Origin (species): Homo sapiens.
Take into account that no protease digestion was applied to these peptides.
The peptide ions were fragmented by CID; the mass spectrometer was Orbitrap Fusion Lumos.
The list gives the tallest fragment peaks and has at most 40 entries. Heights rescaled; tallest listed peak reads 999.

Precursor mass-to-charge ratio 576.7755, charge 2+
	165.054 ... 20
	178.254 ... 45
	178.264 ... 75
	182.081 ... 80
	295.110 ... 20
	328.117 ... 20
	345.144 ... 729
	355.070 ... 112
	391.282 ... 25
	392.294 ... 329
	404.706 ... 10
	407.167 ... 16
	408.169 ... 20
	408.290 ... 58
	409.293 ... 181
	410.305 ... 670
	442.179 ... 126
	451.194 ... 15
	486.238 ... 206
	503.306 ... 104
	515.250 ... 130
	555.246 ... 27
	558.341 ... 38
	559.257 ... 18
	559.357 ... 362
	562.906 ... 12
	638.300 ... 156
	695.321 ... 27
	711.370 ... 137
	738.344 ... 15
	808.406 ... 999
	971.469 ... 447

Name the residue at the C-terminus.
Tyrosine (Y).

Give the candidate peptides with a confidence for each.
FM(ox)FPVGLYY [99%]

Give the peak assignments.
- b(7), 808.406
- y(2), 345.144
- b(8), 971.469
- b(5), 638.300
- y(6), 711.370
- y(4), 515.250
- b(3), 442.179
- y(1), 182.081
- b(6), 695.321
- b(2), 295.110